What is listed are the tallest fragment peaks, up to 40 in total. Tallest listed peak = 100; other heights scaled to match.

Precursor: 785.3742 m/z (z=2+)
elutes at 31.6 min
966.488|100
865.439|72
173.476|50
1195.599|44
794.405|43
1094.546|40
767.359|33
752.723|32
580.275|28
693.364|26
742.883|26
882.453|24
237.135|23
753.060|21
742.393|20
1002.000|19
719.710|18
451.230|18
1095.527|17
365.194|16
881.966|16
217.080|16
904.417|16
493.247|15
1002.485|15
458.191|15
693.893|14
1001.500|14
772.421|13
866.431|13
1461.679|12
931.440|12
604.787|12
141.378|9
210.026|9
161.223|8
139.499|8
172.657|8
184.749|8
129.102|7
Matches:
* SEGTTQTATIEFER, 99%
PTMs: none; Molecular formula: C65H104N18O27; Calculated mass: 1568.7318 Da; Precursor error: +1.3 ppm; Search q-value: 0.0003; Source protein: RNA-binding protein Vip1 (vip1, B6K8E3); Residues: 37-50; Observed mass: 1568.734 Da; Residues the ladder does not order: S1-E2, G3-T4, F12-R14
Fragment assignments: b2 = 217.080; y3 = 451.230; b5-18 = 458.191; y4 = 580.275; y5 = 693.364; y6 = 794.405; y7 = 865.439; y8 = 966.488; y9 = 1094.546; y10 = 1195.599

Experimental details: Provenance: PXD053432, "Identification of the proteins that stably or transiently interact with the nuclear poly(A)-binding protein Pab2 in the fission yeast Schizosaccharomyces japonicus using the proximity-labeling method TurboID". Origin (species): Schizosaccharomyces japonicus. The sample: material: vegetative cells; genotype: Pab2-TurboID fusion; treatment: bait: Pab2-TurboID proximity labeling; extract: streptavidin enrichment of biotinylated proteins. Proteins were cut into peptides with trypsin. Instrument: Orbitrap Fusion, HCD.